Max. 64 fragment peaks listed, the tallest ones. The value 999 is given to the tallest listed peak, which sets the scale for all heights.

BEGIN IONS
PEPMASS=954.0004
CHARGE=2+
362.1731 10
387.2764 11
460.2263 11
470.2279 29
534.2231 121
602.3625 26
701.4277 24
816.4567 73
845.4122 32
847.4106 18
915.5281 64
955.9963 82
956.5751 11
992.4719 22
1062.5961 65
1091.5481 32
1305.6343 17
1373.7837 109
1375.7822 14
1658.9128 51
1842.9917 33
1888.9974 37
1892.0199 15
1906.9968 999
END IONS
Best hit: TM[Oxidation]LGDPK[hydroxyisobutyryl]FVDVSQVIR, 0.90
PTMs: oxidation on M2 and hydroxyisobutyrylation on K7; Formula: C84H139N21O27S; Theoretical neutral mass: 1905.9870 Da; Precursor error: -0.4 ppm; Bonds covered: 9 of 15; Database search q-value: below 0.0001; Protein match: Glutathione hydrolase 1 proenzyme (Ggt1, Q60928); Taxon: Mus musculus; Observed mass: 1905.986 Da; Residues the ladder does not order: T1-M2, G4-D5, P6-K7, S12-Q13, V14-R16
Explained peaks: 1906.9968 parent; 534.2231 b5; 1373.7837 y11; 816.4567 y7; 1062.5961 y9; 915.5281 y8; 1658.9128 y14; 845.4122 b7; 1091.5481 b9; 470.2279 b5-CH4SO; 602.3625 y5; 701.4277 y6; 992.4719 b8; 1305.6343 b11; 387.2764 y3; 362.1731 b3

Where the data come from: The analysed material came from Mus musculus. Sample conditions: material: kidney. The proteins underwent trypsin digestion. Data acquired on timsTOF Pro. The software merged each recognised isotope cluster into one peak at charge 1.